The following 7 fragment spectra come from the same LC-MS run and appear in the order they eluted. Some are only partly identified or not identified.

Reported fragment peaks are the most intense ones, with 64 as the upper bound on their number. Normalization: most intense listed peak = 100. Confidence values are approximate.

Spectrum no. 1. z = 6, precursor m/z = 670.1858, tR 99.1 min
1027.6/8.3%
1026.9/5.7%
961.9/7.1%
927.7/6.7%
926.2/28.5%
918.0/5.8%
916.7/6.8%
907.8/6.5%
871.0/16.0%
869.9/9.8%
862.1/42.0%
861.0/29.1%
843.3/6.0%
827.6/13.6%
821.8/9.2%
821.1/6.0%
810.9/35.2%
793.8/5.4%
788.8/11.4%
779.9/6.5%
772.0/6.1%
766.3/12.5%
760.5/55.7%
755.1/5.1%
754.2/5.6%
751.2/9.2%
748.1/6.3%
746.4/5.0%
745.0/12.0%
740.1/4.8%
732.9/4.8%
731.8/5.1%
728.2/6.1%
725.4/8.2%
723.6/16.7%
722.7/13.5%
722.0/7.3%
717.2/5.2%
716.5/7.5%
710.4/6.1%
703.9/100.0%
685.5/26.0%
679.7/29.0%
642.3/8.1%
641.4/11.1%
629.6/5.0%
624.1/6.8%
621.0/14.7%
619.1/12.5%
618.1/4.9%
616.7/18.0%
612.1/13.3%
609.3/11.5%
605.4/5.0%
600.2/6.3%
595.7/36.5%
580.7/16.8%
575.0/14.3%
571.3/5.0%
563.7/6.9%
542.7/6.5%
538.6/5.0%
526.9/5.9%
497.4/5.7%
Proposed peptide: DFAKKLEAKSQLESYISNIETTISEPN(deam)VMM(ox)KLKRG
Confidence: 0.40
Also possible: DFAKKLEAKSQLESYISNIETTISEPN(deam)VM(ox)MKLKRG 0.35
The fragments leave the site open.
Identified fragments under the best match:
1027.6/8.3% (?)
1026.9/5.7% (?)
961.9/7.1% (?)
927.7/6.7% (?)
926.2/28.5% (y(16)++)
918.0/5.8% (?)
916.7/6.8% (?)
907.8/6.5% (?)
871.0/16.0% (b(23)+++)
869.9/9.8% (b(15)++)
862.1/42.0% (?)
861.0/29.1% (?)
843.3/6.0% (?)
827.6/13.6% (?)
821.8/9.2% (?)
821.1/6.0% (?)
810.9/35.2% (y(14)++)
793.8/5.4% (?)
788.8/11.4% (b(14)++)
779.9/6.5% (?)
772.0/6.1% (?)
766.3/12.5% (?)
760.5/55.7% (y(20)+++ or y(13)++)
755.1/5.1% (?)
754.2/5.6% (?)
751.2/9.2% (?)
748.1/6.3% (?)
746.4/5.0% (?)
745.0/12.0% (b(13)++)
740.1/4.8% (?)
732.9/4.8% (?)
731.8/5.1% (?)
728.2/6.1% (?)
725.4/8.2% (?)
723.6/16.7% (?)
722.7/13.5% (y(19)+++ or b(19)+++)
722.0/7.3% (?)
717.2/5.2% (?)
716.5/7.5% (?)
710.4/6.1% (?)
703.9/100.0% (y(12)++)
685.5/26.0% (?)
679.7/29.0% (?)
642.3/8.1% (?)
641.4/11.1% (?)
629.6/5.0% (?)
624.1/6.8% (?)
621.0/14.7% (?)
619.1/12.5% (?)
618.1/4.9% (?)
616.7/18.0% (?)
612.1/13.3% (?)
609.3/11.5% (?)
605.4/5.0% (?)
600.2/6.3% (?)
595.7/36.5% (y(10)++)
580.7/16.8% (?)
575.0/14.3% (?)
571.3/5.0% (?)
563.7/6.9% (?)
542.7/6.5% (?)
538.6/5.0% (?)
526.9/5.9% (?)
497.4/5.7% (?)

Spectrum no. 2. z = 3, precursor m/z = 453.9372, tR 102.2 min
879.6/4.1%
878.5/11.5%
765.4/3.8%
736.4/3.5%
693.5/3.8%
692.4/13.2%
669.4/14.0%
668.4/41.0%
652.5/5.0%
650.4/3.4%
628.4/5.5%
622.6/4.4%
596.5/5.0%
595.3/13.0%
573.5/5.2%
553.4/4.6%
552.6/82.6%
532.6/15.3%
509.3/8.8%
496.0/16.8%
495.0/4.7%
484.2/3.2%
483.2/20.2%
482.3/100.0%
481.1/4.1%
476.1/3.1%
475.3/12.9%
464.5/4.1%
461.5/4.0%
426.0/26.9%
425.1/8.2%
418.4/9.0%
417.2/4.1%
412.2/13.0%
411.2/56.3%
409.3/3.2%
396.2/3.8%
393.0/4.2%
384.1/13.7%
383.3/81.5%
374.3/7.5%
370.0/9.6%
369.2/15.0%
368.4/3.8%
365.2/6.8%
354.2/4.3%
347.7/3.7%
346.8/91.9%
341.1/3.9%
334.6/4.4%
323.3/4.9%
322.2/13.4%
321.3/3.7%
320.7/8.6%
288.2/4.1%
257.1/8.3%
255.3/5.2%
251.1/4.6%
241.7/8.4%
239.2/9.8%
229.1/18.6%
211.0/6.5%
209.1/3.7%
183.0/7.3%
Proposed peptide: (ac)-DVLKGLPIAGVHV
Confidence: 0.60
Identified fragments:
879.6/4.1% (b(8) isotope)
878.5/11.5% (b(8))
765.4/3.8% (b(7))
736.4/3.5% (?)
693.5/3.8% (y(7) isotope)
692.4/13.2% (y(7))
669.4/14.0% (b(6) isotope)
668.4/41.0% (b(6))
652.5/5.0% (?)
650.4/3.4% (b(6)-H2O)
628.4/5.5% (?)
622.6/4.4% (?)
596.5/5.0% (y(6) isotope)
595.3/13.0% (y(6))
573.5/5.2% (?)
553.4/4.6% (?)
552.6/82.6% (y(11)++)
532.6/15.3% (?)
509.3/8.8% (?)
496.0/16.8% (y(10)++)
495.0/4.7% (?)
484.2/3.2% (?)
483.2/20.2% (y(5) isotope)
482.3/100.0% (y(5))
481.1/4.1% (?)
476.1/3.1% (?)
475.3/12.9% (b(9)++)
464.5/4.1% (?)
461.5/4.0% (?)
426.0/26.9% (?)
425.1/8.2% (?)
418.4/9.0% (?)
417.2/4.1% (?)
412.2/13.0% (y(4) isotope)
411.2/56.3% (y(4))
409.3/3.2% (?)
396.2/3.8% (?)
393.0/4.2% (?)
384.1/13.7% (?)
383.3/81.5% (b(7)++)
374.3/7.5% (?)
370.0/9.6% (?)
369.2/15.0% (?)
368.4/3.8% (?)
365.2/6.8% (?)
354.2/4.3% (y(3))
347.7/3.7% (?)
346.8/91.9% (y(7)++)
341.1/3.9% (?)
334.6/4.4% (?)
323.3/4.9% (?)
322.2/13.4% (?)
321.3/3.7% (?)
320.7/8.6% (?)
288.2/4.1% (?)
257.1/8.3% (b(2))
255.3/5.2% (?)
251.1/4.6% (?)
241.7/8.4% (y(5)++)
239.2/9.8% (b(2)-H2O)
229.1/18.6% (a(2))
211.0/6.5% (?)
209.1/3.7% (?)
183.0/7.3% (?)

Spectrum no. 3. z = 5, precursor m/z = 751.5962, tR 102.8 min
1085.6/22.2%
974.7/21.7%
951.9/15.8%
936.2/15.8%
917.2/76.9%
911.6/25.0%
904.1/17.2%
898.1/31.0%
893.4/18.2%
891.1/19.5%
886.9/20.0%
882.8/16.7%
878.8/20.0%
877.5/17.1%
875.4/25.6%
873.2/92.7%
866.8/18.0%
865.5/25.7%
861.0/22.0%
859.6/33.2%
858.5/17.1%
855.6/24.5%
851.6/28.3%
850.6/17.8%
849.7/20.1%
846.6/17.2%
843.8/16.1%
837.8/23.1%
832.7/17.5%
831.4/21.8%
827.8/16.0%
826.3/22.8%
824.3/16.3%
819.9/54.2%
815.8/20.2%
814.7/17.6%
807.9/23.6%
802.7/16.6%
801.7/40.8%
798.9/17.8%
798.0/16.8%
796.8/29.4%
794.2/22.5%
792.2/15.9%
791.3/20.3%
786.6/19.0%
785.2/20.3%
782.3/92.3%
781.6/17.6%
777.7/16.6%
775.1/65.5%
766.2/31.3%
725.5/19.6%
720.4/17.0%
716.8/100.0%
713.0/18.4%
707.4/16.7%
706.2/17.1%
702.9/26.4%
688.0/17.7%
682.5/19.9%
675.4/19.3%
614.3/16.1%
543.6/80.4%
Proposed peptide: DEKKFNPFMC(cam)LGLESVQKAVGSSDPITVMKKLR via the M+1 peak
Confidence: 0.80
Identified fragments:
1085.6/22.2% (y(9))
974.7/21.7% (?)
951.9/15.8% (?)
936.2/15.8% (?)
917.2/76.9% (?)
911.6/25.0% (?)
904.1/17.2% (?)
898.1/31.0% (?)
893.4/18.2% (?)
891.1/19.5% (?)
886.9/20.0% (?)
882.8/16.7% (?)
878.8/20.0% (?)
877.5/17.1% (?)
875.4/25.6% (y(7))
873.2/92.7% (?)
866.8/18.0% (?)
865.5/25.7% (y(16)++)
861.0/22.0% (?)
859.6/33.2% (?)
858.5/17.1% (?)
855.6/24.5% (?)
851.6/28.3% (?)
850.6/17.8% (?)
849.7/20.1% (?)
846.6/17.2% (?)
843.8/16.1% (?)
837.8/23.1% (?)
832.7/17.5% (?)
831.4/21.8% (?)
827.8/16.0% (?)
826.3/22.8% (?)
824.3/16.3% (?)
819.9/54.2% (?)
815.8/20.2% (?)
814.7/17.6% (?)
807.9/23.6% (?)
802.7/16.6% (?)
801.7/40.8% (y(15)++)
798.9/17.8% (?)
798.0/16.8% (?)
796.8/29.4% (?)
794.2/22.5% (?)
792.2/15.9% (?)
791.3/20.3% (?)
786.6/19.0% (?)
785.2/20.3% (?)
782.3/92.3% (?)
781.6/17.6% (?)
777.7/16.6% (?)
775.1/65.5% (?)
766.2/31.3% (y(14)++)
725.5/19.6% (?)
720.4/17.0% (?)
716.8/100.0% (?)
713.0/18.4% (?)
707.4/16.7% (?)
706.2/17.1% (?)
702.9/26.4% (?)
688.0/17.7% (?)
682.5/19.9% (?)
675.4/19.3% (y(5))
614.3/16.1% (?)
543.6/80.4% (?)

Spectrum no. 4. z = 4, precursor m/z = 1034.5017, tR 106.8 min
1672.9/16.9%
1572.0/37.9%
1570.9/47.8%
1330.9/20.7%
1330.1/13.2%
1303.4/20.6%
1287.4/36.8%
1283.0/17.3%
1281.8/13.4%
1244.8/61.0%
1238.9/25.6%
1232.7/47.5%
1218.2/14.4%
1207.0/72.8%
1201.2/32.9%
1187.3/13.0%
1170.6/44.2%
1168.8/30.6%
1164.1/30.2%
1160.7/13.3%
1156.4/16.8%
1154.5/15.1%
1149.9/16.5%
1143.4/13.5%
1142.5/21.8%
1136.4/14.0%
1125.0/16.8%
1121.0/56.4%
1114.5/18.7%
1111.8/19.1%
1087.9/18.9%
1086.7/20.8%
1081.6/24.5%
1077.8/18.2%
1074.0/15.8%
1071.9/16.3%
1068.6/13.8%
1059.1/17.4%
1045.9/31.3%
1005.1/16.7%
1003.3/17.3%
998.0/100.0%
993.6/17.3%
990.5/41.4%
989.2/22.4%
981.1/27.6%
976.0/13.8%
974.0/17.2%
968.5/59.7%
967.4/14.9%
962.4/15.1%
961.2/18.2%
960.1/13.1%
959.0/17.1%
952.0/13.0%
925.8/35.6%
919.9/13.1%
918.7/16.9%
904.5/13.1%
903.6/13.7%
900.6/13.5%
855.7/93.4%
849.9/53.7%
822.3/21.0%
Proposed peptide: DIEEELGSNKKTESSNSKLPEFTPLQQSLEEELQEGA via the M+1 peak
Confidence: 0.50
Also possible: DIEEELGSN(deam)KKTESSNSKLPEFTPLQQSLEEELQEGA 0.15; DIEEELGSNKKTESSN(deam)SKLPEFTPLQQSLEEELQEGA 0.15
Either deamidation, or the instrument picked a heavier isotope.
Identified fragments under the best match:
1672.9/16.9% (?)
1572.0/37.9% (y(14) isotope)
1570.9/47.8% (y(14))
1330.9/20.7% (?)
1330.1/13.2% (?)
1303.4/20.6% (?)
1287.4/36.8% (b(34)+++ or y(23)++)
1283.0/17.3% (b(23)++)
1281.8/13.4% (?)
1244.8/61.0% (?)
1238.9/25.6% (?)
1232.7/47.5% (?)
1218.2/14.4% (?)
1207.0/72.8% (b(32)+++)
1201.2/32.9% (?)
1187.3/13.0% (y(21)++)
1170.6/44.2% (?)
1168.8/30.6% (?)
1164.1/30.2% (?)
1160.7/13.3% (?)
1156.4/16.8% (?)
1154.5/15.1% (?)
1149.9/16.5% (?)
1143.4/13.5% (?)
1142.5/21.8% (?)
1136.4/14.0% (?)
1125.0/16.8% (?)
1121.0/56.4% (?)
1114.5/18.7% (?)
1111.8/19.1% (?)
1087.9/18.9% (?)
1086.7/20.8% (?)
1081.6/24.5% (?)
1077.8/18.2% (b(29)+++)
1074.0/15.8% (?)
1071.9/16.3% (?)
1068.6/13.8% (?)
1059.1/17.4% (?)
1045.9/31.3% (b(19)++)
1005.1/16.7% (?)
1003.3/17.3% (?)
998.0/100.0% (?)
993.6/17.3% (?)
990.5/41.4% (?)
989.2/22.4% (b(18)++)
981.1/27.6% (?)
976.0/13.8% (?)
974.0/17.2% (?)
968.5/59.7% (b(26)+++)
967.4/14.9% (?)
962.4/15.1% (?)
961.2/18.2% (?)
960.1/13.1% (?)
959.0/17.1% (?)
952.0/13.0% (?)
925.8/35.6% (b(25)+++)
919.9/13.1% (?)
918.7/16.9% (?)
904.5/13.1% (?)
903.6/13.7% (?)
900.6/13.5% (?)
855.7/93.4% (b(23)+++)
849.9/53.7% (?)
822.3/21.0% (?)

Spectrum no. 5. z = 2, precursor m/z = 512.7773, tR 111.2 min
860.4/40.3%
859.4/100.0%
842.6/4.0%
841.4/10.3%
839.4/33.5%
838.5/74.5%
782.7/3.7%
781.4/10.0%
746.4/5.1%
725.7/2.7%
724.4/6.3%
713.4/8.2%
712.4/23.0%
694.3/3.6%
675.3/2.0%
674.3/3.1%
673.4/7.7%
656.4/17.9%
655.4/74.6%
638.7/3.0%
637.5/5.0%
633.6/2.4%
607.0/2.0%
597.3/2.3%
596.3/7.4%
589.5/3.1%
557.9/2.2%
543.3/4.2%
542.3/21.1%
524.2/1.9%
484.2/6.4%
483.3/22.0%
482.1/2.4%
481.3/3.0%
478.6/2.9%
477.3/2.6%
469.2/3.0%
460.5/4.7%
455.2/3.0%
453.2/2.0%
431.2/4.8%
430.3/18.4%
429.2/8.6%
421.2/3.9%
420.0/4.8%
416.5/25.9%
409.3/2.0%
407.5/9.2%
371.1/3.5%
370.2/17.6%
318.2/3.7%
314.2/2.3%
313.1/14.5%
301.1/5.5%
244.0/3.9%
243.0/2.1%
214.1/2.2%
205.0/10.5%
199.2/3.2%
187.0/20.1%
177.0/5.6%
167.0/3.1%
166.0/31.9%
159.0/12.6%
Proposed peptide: DAGGKILGFF
Confidence: 0.99
Identified fragments:
860.4/40.3% (b(9) isotope)
859.4/100.0% (b(9))
842.6/4.0% (?)
841.4/10.3% (b(9)-H2O)
839.4/33.5% (y(8) isotope)
838.5/74.5% (y(8))
782.7/3.7% (?)
781.4/10.0% (y(7))
746.4/5.1% (?)
725.7/2.7% (?)
724.4/6.3% (y(6))
713.4/8.2% (b(8) isotope)
712.4/23.0% (b(8))
694.3/3.6% (b(8)-H2O)
675.3/2.0% (?)
674.3/3.1% (?)
673.4/7.7% (?)
656.4/17.9% (b(7) isotope)
655.4/74.6% (b(7))
638.7/3.0% (?)
637.5/5.0% (?)
633.6/2.4% (?)
607.0/2.0% (?)
597.3/2.3% (y(5) isotope)
596.3/7.4% (y(5))
589.5/3.1% (?)
557.9/2.2% (?)
543.3/4.2% (b(6) isotope)
542.3/21.1% (b(6))
524.2/1.9% (b(6)-H2O)
484.2/6.4% (y(4) isotope)
483.3/22.0% (y(4))
482.1/2.4% (?)
481.3/3.0% (?)
478.6/2.9% (?)
477.3/2.6% (?)
469.2/3.0% (?)
460.5/4.7% (?)
455.2/3.0% (?)
453.2/2.0% (?)
431.2/4.8% (?)
430.3/18.4% (b(9)++)
429.2/8.6% (b(5))
421.2/3.9% (?)
420.0/4.8% (?)
416.5/25.9% (?)
409.3/2.0% (?)
407.5/9.2% (?)
371.1/3.5% (y(3) isotope)
370.2/17.6% (y(3))
318.2/3.7% (?)
314.2/2.3% (?)
313.1/14.5% (y(2))
301.1/5.5% (b(4))
244.0/3.9% (b(3))
243.0/2.1% (?)
214.1/2.2% (?)
205.0/10.5% (?)
199.2/3.2% (?)
187.0/20.1% (b(2))
177.0/5.6% (?)
167.0/3.1% (?)
166.0/31.9% (y(1))
159.0/12.6% (a(2))

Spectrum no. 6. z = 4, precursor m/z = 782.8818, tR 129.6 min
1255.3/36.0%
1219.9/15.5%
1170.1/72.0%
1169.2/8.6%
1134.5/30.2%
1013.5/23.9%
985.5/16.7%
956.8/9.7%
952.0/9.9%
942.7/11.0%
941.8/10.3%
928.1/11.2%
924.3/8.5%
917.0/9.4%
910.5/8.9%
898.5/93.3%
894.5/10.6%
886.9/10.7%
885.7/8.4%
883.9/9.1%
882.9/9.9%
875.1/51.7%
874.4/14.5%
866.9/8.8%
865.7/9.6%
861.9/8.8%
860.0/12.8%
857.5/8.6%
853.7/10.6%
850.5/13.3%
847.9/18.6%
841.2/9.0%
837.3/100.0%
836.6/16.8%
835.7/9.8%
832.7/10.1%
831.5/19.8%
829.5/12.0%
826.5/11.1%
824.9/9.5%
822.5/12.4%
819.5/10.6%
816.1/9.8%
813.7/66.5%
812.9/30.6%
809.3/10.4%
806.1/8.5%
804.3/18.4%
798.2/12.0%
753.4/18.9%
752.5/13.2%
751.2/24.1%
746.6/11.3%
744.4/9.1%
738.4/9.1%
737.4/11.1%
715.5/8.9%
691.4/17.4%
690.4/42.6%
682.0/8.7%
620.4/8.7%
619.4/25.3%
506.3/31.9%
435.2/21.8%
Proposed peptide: DANFRENMTQEEAVEFLKNAVALAMER via the M+2 peak
Confidence: 0.35
Also possible: DANFREN(deam)MTQEEAVEFLKNAVALAMER via the M+1 peak 0.30; DAN(deam)FRENMTQEEAVEFLKNAVALAMER via the M+1 peak 0.25; DANFRENMTQ(deam)EEAVEFLKNAVALAMER via the M+1 peak 0.10
Either deamidation, or the instrument picked a heavier isotope.
Identified fragments under the best match:
1255.3/36.0% (?)
1219.9/15.5% (?)
1170.1/72.0% (?)
1169.2/8.6% (?)
1134.5/30.2% (b(19)++)
1013.5/23.9% (?)
985.5/16.7% (?)
956.8/9.7% (b(16)++)
952.0/9.9% (?)
942.7/11.0% (?)
941.8/10.3% (?)
928.1/11.2% (?)
924.3/8.5% (?)
917.0/9.4% (?)
910.5/8.9% (?)
898.5/93.3% (b(24)+++)
894.5/10.6% (?)
886.9/10.7% (?)
885.7/8.4% (?)
883.9/9.1% (?)
882.9/9.9% (b(15)++)
875.1/51.7% (?)
874.4/14.5% (?)
866.9/8.8% (?)
865.7/9.6% (?)
861.9/8.8% (?)
860.0/12.8% (?)
857.5/8.6% (?)
853.7/10.6% (?)
850.5/13.3% (?)
847.9/18.6% (?)
841.2/9.0% (?)
837.3/100.0% (?)
836.6/16.8% (?)
835.7/9.8% (?)
832.7/10.1% (?)
831.5/19.8% (y(15)++)
829.5/12.0% (?)
826.5/11.1% (?)
824.9/9.5% (?)
822.5/12.4% (?)
819.5/10.6% (a(7))
816.1/9.8% (?)
813.7/66.5% (?)
812.9/30.6% (?)
809.3/10.4% (?)
806.1/8.5% (?)
804.3/18.4% (?)
798.2/12.0% (?)
753.4/18.9% (?)
752.5/13.2% (?)
751.2/24.1% (?)
746.6/11.3% (y(13)++)
744.4/9.1% (?)
738.4/9.1% (?)
737.4/11.1% (?)
715.5/8.9% (?)
691.4/17.4% (y(6) isotope)
690.4/42.6% (y(6))
682.0/8.7% (y(12)++)
620.4/8.7% (y(5) isotope)
619.4/25.3% (y(5))
506.3/31.9% (y(4))
435.2/21.8% (y(3))

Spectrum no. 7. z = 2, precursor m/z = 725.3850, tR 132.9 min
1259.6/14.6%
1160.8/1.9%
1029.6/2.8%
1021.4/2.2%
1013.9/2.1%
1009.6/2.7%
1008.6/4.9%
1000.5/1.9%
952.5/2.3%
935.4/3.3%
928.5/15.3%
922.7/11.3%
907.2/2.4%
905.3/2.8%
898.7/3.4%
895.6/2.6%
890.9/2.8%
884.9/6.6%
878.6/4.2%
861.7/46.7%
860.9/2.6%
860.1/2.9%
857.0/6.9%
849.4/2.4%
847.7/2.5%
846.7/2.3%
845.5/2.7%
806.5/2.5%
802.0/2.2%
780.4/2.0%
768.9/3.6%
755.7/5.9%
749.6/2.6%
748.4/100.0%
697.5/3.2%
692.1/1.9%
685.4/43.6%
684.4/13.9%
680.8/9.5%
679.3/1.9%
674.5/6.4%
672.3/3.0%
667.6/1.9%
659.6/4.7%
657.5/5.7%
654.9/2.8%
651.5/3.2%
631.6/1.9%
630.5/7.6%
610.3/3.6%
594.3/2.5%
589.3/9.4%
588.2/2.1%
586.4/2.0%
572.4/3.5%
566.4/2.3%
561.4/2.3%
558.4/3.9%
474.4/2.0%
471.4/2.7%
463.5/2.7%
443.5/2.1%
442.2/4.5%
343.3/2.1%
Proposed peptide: NVEVFLPVDFVTA
Confidence: 0.99
Identified fragments:
1259.6/14.6% (b(11))
1160.8/1.9% (?)
1029.6/2.8% (?)
1021.4/2.2% (?)
1013.9/2.1% (?)
1009.6/2.7% (y(9) isotope)
1008.6/4.9% (y(9))
1000.5/1.9% (?)
952.5/2.3% (?)
935.4/3.3% (?)
928.5/15.3% (?)
922.7/11.3% (?)
907.2/2.4% (?)
905.3/2.8% (?)
898.7/3.4% (?)
895.6/2.6% (?)
890.9/2.8% (?)
884.9/6.6% (?)
878.6/4.2% (?)
861.7/46.7% (y(8))
860.9/2.6% (?)
860.1/2.9% (?)
857.0/6.9% (?)
849.4/2.4% (?)
847.7/2.5% (?)
846.7/2.3% (?)
845.5/2.7% (?)
806.5/2.5% (?)
802.0/2.2% (?)
780.4/2.0% (?)
768.9/3.6% (?)
755.7/5.9% (?)
749.6/2.6% (?)
748.4/100.0% (y(7))
697.5/3.2% (?)
692.1/1.9% (?)
685.4/43.6% (b(6)-NH3)
684.4/13.9% (b(6)-H2O)
680.8/9.5% (?)
679.3/1.9% (?)
674.5/6.4% (?)
672.3/3.0% (?)
667.6/1.9% (?)
659.6/4.7% (?)
657.5/5.7% (?)
654.9/2.8% (?)
651.5/3.2% (y(6))
631.6/1.9% (?)
630.5/7.6% (?)
610.3/3.6% (?)
594.3/2.5% (?)
589.3/9.4% (b(5))
588.2/2.1% (?)
586.4/2.0% (?)
572.4/3.5% (?)
566.4/2.3% (?)
561.4/2.3% (?)
558.4/3.9% (?)
474.4/2.0% (?)
471.4/2.7% (?)
463.5/2.7% (?)
443.5/2.1% (?)
442.2/4.5% (b(4))
343.3/2.1% (b(3))

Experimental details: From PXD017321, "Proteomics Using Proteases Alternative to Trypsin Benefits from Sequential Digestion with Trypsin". The sample derives from Schizosaccharomyces pombe OY26. Conditions of this sample: strain: oy26; material: whole cell lysate; extract: in-gel digest with AspN. For digestion, Asp-N was used. Run on LTQ Orbitrap Elite, fragmented with CID. Fragment m/z values are accurate only to about 0.5.